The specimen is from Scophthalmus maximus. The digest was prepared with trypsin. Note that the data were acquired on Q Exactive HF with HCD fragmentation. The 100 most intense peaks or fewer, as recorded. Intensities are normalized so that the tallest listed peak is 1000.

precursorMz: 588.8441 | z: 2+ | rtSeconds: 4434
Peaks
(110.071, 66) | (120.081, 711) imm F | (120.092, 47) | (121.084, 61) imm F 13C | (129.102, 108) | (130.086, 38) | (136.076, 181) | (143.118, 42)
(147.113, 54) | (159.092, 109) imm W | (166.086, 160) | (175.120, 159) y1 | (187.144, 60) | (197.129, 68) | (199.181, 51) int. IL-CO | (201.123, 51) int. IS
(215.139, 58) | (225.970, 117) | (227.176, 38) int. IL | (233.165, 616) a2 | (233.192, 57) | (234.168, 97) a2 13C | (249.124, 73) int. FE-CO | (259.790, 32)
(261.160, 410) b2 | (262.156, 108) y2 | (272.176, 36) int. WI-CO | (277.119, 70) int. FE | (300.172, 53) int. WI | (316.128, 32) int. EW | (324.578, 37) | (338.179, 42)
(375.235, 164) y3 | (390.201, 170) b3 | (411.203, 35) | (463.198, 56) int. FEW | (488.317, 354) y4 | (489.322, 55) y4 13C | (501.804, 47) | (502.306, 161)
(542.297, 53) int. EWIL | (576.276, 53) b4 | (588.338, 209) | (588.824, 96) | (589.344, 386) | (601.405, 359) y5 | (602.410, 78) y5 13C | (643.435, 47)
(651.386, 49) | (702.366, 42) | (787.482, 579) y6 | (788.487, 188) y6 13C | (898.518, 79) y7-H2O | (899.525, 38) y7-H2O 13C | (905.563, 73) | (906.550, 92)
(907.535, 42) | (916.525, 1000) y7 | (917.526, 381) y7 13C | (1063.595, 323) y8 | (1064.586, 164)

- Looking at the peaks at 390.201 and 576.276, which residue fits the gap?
  The step is 186.075; tryptophan (W) has residue mass 186.079 and matches it.

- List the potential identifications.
  IFEWILISR, almost certain

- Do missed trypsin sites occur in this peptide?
  There are none.

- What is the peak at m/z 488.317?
  m/z 488.317 is due to y4, that is, the last 4 residues (LISR), charge 1+.

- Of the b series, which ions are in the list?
  b2, b3 and b4.

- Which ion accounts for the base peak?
  Peak at m/z 916.525, assigned y7: the last 7 residues (EWILISR), charge 1+.